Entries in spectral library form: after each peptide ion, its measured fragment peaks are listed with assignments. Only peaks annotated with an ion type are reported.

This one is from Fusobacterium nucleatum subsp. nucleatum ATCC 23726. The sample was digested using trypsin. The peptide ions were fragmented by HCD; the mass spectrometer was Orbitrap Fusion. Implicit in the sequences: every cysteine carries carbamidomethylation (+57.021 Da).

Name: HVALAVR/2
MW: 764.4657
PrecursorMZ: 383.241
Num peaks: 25
86.097 218 imm. L/I
110.071 999 imm. H
112.087 26 imm. R-NH3
143.118 102 int(VA-CO)
157.134 72 int(AL-CO)
158.093 108 y(1)-NH3
171.113 125 int(VA)
175.119 302 y(1)
185.129 151 int(AL)
209.140 560 a(2)
237.135 143 b(2)
256.166 155 int(ALA)
257.162 108 y(2)-NH3
274.188 25 y(2)
284.198 88 int(VAL)
290.162 57 b(3)-H2O
308.173 19 b(3)
328.199 109 y(3)-NH3
345.225 39 y(3)
355.235 68 int(VALA)
441.283 25 y(4)-NH3
458.310 43 y(4)
512.320 21 y(5)-NH3
529.347 396 y(5)
628.416 229 y(6)
Confidence: firm

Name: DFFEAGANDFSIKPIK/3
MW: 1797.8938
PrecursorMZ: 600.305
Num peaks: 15
147.113 283 y(1)
235.108 999 a(2)
242.187 66 y(2)-H2O
258.109 72 int(EAG)
260.197 130 y(2)
263.103 267 b(2)
339.240 69 y(3)-H2O
357.250 420 y(3)
485.346 149 y(4)
685.462 173 y(6)
832.531 128 y(7)
947.556 101 y(8)
1061.599 97 y(9)
1189.658 60 y(11)
1260.698 63 y(12)
Confidence: firm

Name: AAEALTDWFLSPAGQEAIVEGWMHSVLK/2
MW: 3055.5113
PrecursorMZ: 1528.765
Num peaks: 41
159.092 299 imm. W
185.129 162 int(AL)
186.088 332 int(GQ)
201.087 333 int(AE)
201.124 234 int(LS)
215.139 210 int(LT)
226.119 157 int(PAG)
229.119 167 int(VE)
272.125 893 b(3)
302.115 265 int(DW)
306.160 209 int(WF-CO)
334.156 188 int(WF)
343.162 999 b(4)
354.178 156 int(PAGQ)
385.210 208 int(AEAL)
403.162 330 int(TDW)
428.251 307 a(5)
437.252 160 int(HSVL)
446.298 222 y(4)
449.182 199 int(DWF)
456.246 490 b(5)
539.284 249 b(6)-H2O
554.258 263 int(PAGQEA)
557.294 208 b(6)
583.358 415 y(5)
654.311 271 b(7)-H2O
672.321 299 b(7)
714.397 361 y(6)
840.391 177 b(8)-H2O
858.402 397 b(8)
900.475 193 y(7)
957.499 538 y(8)
987.463 195 b(9)-H2O
1005.471 267 b(9)
1086.541 432 y(9)
1185.608 349 y(10)
1298.687 196 y(11)
1369.735 182 y(12)
1851.943 432 y(17)
1852.947 537 y(17) M+1
1938.980 236 y(18)
Confidence: firm